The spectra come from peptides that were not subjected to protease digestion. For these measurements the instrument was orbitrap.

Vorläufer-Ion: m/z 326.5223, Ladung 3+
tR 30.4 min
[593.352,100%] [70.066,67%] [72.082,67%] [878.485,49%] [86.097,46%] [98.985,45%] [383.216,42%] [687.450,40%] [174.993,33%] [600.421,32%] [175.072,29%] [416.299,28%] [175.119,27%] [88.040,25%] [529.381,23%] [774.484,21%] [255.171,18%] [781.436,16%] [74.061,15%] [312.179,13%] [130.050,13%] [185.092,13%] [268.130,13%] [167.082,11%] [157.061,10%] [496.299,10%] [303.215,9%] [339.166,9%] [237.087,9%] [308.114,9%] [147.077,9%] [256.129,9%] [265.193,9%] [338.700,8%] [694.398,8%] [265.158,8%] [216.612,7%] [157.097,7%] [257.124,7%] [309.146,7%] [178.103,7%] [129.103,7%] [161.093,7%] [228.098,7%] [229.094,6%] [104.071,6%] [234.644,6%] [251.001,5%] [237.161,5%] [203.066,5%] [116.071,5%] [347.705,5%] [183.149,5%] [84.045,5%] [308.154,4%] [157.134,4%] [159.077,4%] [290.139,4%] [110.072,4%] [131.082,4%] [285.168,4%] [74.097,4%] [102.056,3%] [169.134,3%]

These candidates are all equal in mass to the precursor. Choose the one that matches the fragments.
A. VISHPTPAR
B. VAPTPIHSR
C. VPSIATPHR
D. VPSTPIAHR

Chosen: D (VPSTPIAHR). Matches (b and y ions) = 2 for A, 2 for B, 6 for C and 9 for D.

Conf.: firm
Fragment ions: 70.066: Imm-P; 72.082: Imm-V; 74.061: Imm-T; 86.097: Imm-L/I; 110.072: Imm-H; 157.097: internal-PS-CO; 167.082: internal-PS-H2O; 169.134: a2+; 175.119: y1+; 185.092: internal-PS; 312.179: y2+; 338.700: y6-H2O++; 347.705: y6++; 383.216: y3+; 496.299: y4+; 593.352: y5+; 694.398: y6+; 781.436: y7+; 878.485: y8+